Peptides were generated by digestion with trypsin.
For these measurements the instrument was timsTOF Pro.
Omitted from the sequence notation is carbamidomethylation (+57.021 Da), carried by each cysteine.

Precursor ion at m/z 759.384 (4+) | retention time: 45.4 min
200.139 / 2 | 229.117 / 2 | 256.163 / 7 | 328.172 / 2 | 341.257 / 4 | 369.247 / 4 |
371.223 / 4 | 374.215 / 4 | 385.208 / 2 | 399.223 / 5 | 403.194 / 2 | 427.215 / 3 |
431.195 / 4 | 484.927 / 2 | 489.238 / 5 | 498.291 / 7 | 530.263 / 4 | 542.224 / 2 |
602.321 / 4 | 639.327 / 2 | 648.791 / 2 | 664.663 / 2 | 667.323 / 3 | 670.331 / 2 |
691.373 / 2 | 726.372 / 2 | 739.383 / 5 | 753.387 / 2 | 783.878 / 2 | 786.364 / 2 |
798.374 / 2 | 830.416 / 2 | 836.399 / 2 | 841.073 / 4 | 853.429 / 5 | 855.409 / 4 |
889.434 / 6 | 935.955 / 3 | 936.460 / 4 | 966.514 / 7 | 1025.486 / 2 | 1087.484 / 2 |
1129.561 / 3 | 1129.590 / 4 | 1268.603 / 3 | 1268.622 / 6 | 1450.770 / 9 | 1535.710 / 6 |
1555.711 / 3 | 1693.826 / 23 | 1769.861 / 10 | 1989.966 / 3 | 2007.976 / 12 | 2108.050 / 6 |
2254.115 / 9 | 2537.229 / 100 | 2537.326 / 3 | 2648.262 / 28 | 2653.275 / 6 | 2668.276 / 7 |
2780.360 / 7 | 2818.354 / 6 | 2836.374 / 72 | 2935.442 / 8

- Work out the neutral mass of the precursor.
  It is 3033.507 Da, since (m/z − 1.00728) × 4 gives that value.

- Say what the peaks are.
  * 374.215 = y_3+ +QAR
* 489.238 = y_4+ +D
* 602.321 = y_5+ +L
* 739.383 = y_6+ +H
* 853.429 = y_7+ +N
* 427.215 = y_7++
* 966.514 = y_8+ +L
* 1129.561 = y_9+ +Y
* 1450.770 = y_12+ +AHL
* 1769.861 = y_15+ +FGD
* 935.955 = y_16++ +T
* 2007.976 = y_17+ +H
* 2254.115 = y_19+ +FV
* 2537.229 = y_22+ +PGE
* 889.434 = y_23+++ +E
* 2836.374 = y_25+ +GL
* 2935.442 = y_26+ +V
* 256.163 = b_3+ +VVG
* 369.247 = b_4+ +L
* 498.291 = b_5+ +E
* 836.399 = y_7-NH3+
* 1989.966 = y_17-H2O+
* 2648.262 = y_23-H2O+
* 2818.354 = y_25-H2O+
* 726.372 = b_14-H2O++
* 783.878 = b_15-H2O++
* 229.117 = internal-LD
* 399.223 = internal-VGLE
* 530.263 = internal-PGEFV
* 667.323 = internal-PGEFVH
* 936.460 = y_16++ 13C

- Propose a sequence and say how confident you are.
  VVGLEPGEFVHTFGDAHLYLNHLDQAR (secure, 99%)

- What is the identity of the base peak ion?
  m/z 2537.229: y_22+, the last 22 residues (PGEFVHTFGDAHLYLNHLDQAR), charge 1+.

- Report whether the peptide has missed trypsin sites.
  Count: 0.

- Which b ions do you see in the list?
  b3, b4 and b5.

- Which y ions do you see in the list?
  y3, y4, y5, y6, y7, y8, y9, y12, y15, y16, y17, y19, y22, y23, y25 and y26.